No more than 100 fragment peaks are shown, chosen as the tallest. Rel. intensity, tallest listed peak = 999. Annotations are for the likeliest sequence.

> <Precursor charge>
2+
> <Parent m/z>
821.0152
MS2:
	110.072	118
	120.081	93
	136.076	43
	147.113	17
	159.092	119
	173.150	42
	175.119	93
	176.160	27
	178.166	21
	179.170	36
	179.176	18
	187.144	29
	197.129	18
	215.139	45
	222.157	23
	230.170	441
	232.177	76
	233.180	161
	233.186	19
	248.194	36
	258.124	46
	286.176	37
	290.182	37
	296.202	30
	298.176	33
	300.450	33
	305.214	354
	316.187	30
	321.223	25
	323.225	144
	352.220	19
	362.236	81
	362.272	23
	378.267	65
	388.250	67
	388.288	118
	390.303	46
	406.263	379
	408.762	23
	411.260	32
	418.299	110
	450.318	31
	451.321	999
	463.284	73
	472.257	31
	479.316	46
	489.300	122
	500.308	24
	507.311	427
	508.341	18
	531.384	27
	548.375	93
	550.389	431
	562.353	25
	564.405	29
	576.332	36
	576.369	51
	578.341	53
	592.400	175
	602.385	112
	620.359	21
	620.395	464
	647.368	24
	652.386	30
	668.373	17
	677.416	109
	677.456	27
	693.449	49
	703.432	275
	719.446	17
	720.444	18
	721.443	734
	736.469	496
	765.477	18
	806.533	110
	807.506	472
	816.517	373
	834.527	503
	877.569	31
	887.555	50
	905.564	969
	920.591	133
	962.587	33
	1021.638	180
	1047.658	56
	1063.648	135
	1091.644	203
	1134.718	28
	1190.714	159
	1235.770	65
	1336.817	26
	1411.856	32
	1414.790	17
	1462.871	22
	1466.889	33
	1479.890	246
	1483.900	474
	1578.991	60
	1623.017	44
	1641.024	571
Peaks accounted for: 159.09 imm(W) | 187.14 int. TI-CO | 197.13 int. TI-H2O | 215.14 int. TI | 258.12 int. AW | 286.18 int. TIA | 298.18 int. TIT-H2O | 305.21 tag ion | 316.19 int. TIT | 378.27 a1 | 406.26 b1 | 451.32 y1 | 472.26 int. TIAW | 479.32 a2 | 489.30 b2-H2O | 507.31 b2 | 550.39 y2 | 592.40 a3 | 602.39 b3-H2O | 620.40 b3 | 693.45 a4 | 703.43 b4-H2O | 719.45 y3-NH3 | 721.44 b4 | 736.47 y3 | 806.53 a5 | 807.51 y4 | 816.52 b5-H2O | 834.53 b5 | 877.57 a6 | 887.56 b6-H2O | 905.56 b6 | 920.59 y5 | 1021.64 y6 | 1063.65 a7 | 1091.64 b7 | 1134.72 y7 | 1190.71 b8 | 1235.77 y8 | 1641.02 precursor
Sequence: [TMTpro]-TTITIAWVK[TMTpro] - 99%
Modified residues: a TMTpro tag on the N-terminus and a TMTpro tag on K9
Molecular formula: C65[13C]14H131N13[15N]4O19
Monoisotopic mass: 1640.0158 Da
Error: +0.0 ppm
Share of listed intensity explained: 71%
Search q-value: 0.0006
Protein's organism: Homo sapiens
Precursor neutral mass: 1640.016 Da
Order taken from the database: none

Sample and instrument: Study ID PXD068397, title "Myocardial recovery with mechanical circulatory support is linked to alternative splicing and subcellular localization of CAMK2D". Source species: Homo sapiens. The sample was digested using trypsin. Analysis was carried out on Q Exactive HF-X. Fragment peaks have been charge-reduced to 1+ wherever their charge could be determined.